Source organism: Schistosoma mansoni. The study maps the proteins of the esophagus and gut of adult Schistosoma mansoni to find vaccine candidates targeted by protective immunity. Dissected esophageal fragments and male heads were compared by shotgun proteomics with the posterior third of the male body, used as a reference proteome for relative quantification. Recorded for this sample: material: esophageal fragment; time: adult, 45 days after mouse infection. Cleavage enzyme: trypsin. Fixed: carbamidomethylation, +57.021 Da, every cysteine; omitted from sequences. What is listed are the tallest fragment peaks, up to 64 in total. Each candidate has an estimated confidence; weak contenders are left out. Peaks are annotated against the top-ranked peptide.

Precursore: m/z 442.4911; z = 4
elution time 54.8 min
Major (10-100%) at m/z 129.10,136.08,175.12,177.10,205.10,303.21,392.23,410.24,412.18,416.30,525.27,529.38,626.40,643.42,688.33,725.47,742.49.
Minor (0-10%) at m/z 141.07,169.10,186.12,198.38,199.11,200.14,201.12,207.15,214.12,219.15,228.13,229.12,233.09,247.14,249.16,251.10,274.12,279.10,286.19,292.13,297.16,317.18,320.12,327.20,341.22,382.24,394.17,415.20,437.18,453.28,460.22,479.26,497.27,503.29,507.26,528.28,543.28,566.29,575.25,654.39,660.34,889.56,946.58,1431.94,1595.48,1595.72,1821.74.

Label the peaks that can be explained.
Y immonium = 136.08; y1 = 175.12; internal GF-CO = 177.10; internal GK = 186.12; y3-NH3²⁺ = 200.14; internal LD-CO = 201.12; internal GF = 205.10; internal VN = 214.12; internal FV-CO = 219.15; internal NL = 228.13; internal LD = 229.12; internal FV = 247.14; internal DY-CO = 251.10; internal DY = 279.10; y2-NH3 = 286.19; b3-H2O = 297.16; y2 = 303.21; internal DGF = 320.12; internal VNL = 327.20; internal NLI = 341.22; b4-H2O = 410.24; y3 = 416.30; b5-H2O = 525.27; y4 = 529.38; b5 = 543.28; y5-NH3 = 626.40; y5 = 643.42; b6-H2O = 688.33; y6-NH3 = 725.47; y6 = 742.49; y7 = 889.56; y8 = 946.58

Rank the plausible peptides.
EGKLDYDGFVNLIKR
P(correct): 0.99

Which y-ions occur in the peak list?
y1, y2, y3, y4, y5, y6, y7 and y8.